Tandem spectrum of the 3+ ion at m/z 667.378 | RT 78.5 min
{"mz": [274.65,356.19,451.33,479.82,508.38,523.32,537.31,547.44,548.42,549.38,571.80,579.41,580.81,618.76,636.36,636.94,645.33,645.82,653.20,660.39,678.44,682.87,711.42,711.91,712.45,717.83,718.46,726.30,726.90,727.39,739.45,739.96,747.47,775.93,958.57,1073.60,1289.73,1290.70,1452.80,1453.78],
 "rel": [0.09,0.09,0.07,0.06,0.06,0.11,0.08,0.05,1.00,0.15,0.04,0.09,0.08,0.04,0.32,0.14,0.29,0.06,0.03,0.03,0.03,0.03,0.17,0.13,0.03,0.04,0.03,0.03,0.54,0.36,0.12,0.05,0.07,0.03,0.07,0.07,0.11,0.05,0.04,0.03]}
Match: (tmtpro)-LLEQGLDSEYPK(tmtpro) (0.98)
Mods: a TMTpro tag on the N-terminus and a TMTpro tag on K12
Explained intensity: 70%
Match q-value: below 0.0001
Protein: Sugar ABC transporter sugar-binding protein (KY5_6173, A0A291QHK6)
Taxon: Streptomyces formicae
Marked peaks:
  451.33 y1
  548.42 y2
  274.65 y2^2
  711.42 y3
  356.19 y3^2
  660.39 b3
  958.57 b6
  479.82 b6^2
  1073.60 b7
  537.31 b7^2
  580.81 b8^2
  1289.73 b9
  645.33 b9^2
  1452.80 b10
  726.90 b10^2
  571.80 b8-18^2
  636.36 b9-18^2
  717.83 b10-18^2
  549.38 y2 13C
  1290.70 b9 13C
  1453.78 b10 13C

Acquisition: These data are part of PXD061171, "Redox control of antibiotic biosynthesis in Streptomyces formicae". The biological source of the sample is Streptomyces formicae. The sample: material: whole-cell biomass; medium: SFM agar; time: 5 days growth. Protease: trypsin. Instrument and fragmentation method: Orbitrap Eclipse, CID. MS2 resolution: low (0.5 m/z tolerance).